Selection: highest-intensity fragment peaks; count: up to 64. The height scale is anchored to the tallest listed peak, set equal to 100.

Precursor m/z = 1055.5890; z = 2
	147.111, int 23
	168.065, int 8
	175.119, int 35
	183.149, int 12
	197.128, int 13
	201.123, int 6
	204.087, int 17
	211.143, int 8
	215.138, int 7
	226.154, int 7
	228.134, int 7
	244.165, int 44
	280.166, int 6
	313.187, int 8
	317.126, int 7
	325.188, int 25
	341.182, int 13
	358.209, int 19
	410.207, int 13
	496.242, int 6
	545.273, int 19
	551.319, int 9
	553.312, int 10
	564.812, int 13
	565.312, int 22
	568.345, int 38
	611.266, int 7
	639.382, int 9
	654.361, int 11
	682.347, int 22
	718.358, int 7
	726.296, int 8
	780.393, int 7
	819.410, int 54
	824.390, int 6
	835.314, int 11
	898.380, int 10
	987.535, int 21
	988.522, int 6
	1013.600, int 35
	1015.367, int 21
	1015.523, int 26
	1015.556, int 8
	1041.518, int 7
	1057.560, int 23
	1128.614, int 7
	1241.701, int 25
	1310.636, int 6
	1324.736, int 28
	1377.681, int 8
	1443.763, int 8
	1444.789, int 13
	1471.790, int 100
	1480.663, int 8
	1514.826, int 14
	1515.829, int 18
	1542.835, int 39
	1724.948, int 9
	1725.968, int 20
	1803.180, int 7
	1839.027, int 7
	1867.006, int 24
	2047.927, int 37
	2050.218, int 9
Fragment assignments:
  147.111 y1
  244.165 y2
  358.209 y3
  568.345 y5
  639.382 y6
  553.312 b5
  682.347 b6
  819.410 b7
  1015.523 b9
  1128.614 b10
  564.812 b10²⁺
  1241.701 b11
  1471.790 b13
  1542.835 b14
  1867.006 b17
  226.154 y2-H2O
  341.182 y3-NH3
  551.319 y5-NH3
  1324.736 b12-H2O
  654.361 a6
  987.535 a9
  1514.826 a14
  183.149 int. PL-CO
  197.128 int. PV
  211.143 int. PL
  215.138 int. LT
  228.134 int. LN
  325.188 int. PLN
  1515.829 a14 isotope
Call: RVAPEEHPVLLTEAPLNPK
Match confidence: secure, 99%
Modifications: none; Calculated mass: 2109.1582 Da; Peptide ends: one end was not made by the enzyme; Residues the ladder does not order: R1-E5, P8-V9, T12-E13, P15-L16

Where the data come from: Taxonomy: Schistosoma mansoni. Experimental condition: material: male posterior third (back end); time: adult, 45 days after mouse infection; sex: male. The peptides result from digestion with trypsin.